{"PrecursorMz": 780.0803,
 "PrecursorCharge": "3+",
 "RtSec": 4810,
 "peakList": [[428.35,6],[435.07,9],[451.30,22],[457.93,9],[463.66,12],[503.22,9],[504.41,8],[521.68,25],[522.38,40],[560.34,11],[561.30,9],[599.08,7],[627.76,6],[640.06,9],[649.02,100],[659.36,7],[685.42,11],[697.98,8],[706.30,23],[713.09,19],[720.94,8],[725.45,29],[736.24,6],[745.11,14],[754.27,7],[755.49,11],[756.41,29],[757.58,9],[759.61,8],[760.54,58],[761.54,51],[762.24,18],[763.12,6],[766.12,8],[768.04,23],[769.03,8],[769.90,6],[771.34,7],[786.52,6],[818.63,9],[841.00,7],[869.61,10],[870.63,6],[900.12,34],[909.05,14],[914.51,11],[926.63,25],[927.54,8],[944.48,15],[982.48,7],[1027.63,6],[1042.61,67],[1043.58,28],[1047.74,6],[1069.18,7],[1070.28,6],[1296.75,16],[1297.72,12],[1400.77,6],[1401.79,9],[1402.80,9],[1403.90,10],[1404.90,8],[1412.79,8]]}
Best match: (+304.21)-AQGPQQQPGSEGPSYAK(+304.21)
P(correct): 99%
Other possibilities: none
Elemental formula: C89[13C]14H162N24[15N]4O33
Precursor error: -0.8 ppm
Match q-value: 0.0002
Source protein: Mitochondrial import inner membrane translocase subunit TIM50 (TIMM50, Q3ZCQ8)
Species: Homo sapiens
Neutral mass: 2337.219 Da
Order not shown by the fragments: Q2-P4, P8-G9, S10-E11, P13-S14
Peak annotations: 649.02 = y10++, 1042.61 = b7+, 522.38 = y2+, 900.12 = b15-H2O++, 1043.58 = b7+ iso1, 926.63 = y6+, 768.04 = y12-H2O++, 451.30 = y1+, 713.09 = y11++, 1296.75 = y10+, 944.48 = b16++, 909.05 = b15++ or y15-H2O++, 1297.72 = y10+ iso1, 755.49 = y4-NH3+, 685.42 = y3+, 914.51 = b6+, 869.61 = y5+, 457.93 = b6++, 818.63 = b14-H2O++, 697.98 = b11-H2O++, 927.54 = y6+ iso1, 1412.79 = b11+, 841.00 = y13++, 599.08 = b9++, 982.48 = y16++, 786.52 = b5+, 870.63 = y5+ iso1

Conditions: The sample is from Homo sapiens. The sample: strain: HEK293A; material: cells; extract: streptavidin pulldown of biotinylated proteins; multiplexed conditions: Galphaq(Q209L)-TurboID, Galphaq(wild type)-TurboID, TurboID-CaaX control. The sample was digested using trypsin. Acquisition: CID on Orbitrap Fusion. Fragment masses are of low resolution, good to about 0.5 m/z.